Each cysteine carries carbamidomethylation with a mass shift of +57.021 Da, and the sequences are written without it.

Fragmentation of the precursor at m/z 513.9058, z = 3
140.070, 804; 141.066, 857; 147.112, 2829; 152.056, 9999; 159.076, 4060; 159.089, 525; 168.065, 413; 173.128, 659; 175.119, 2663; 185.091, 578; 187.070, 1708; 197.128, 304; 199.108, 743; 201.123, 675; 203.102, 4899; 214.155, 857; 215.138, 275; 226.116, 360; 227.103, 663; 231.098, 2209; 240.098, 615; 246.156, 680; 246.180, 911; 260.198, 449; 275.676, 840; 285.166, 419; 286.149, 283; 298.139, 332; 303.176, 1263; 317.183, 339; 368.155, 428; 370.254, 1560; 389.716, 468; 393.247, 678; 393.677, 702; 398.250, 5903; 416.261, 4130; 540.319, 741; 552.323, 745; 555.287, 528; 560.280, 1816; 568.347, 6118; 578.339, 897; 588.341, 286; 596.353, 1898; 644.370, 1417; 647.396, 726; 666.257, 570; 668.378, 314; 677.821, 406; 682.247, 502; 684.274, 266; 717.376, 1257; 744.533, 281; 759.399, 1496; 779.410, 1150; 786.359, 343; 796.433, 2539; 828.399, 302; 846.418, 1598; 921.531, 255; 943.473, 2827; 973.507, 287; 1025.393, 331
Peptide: DADEHNVDEVLQR
Estimated confidence: almost certain
Also possible: nothing close
PTMs: none | Formula: C62H98N20O26 | Theoretical neutral mass: 1538.6961 Da | Share of listed intensity explained: 28% | Bond coverage: 8 of 12 | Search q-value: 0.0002 | Source protein: Serine/threonine-protein kinase PRP4 homolog (prpf-4, Q19727) | Residues: 343-355 | Species: Caenorhabditis elegans | Residues whose order the peaks leave open: D1-A2, D3-E4, H5-N6, E9-V10
Fragment matches: 175.119 y1; 303.176 y2; 416.261 y3; 644.370 y5; 759.399 y6; 555.287 y9++; 187.070 b2; 682.247 b6; 285.166 y2-H2O; 286.149 y2-NH3; 398.250 y3-H2O; 159.076 a2

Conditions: Origin (species): Caenorhabditis elegans. Recorded for this sample: material: whole worm lysate, RNA bait pulldown; time: gravid adult; medium: NGM plates with E. coli HB101. Peptides were produced with trypsin as the protease. Spectrometer: Q Exactive. Peaks come from MaxQuant's processed lists, in which most multiply charged fragments are given as 1+.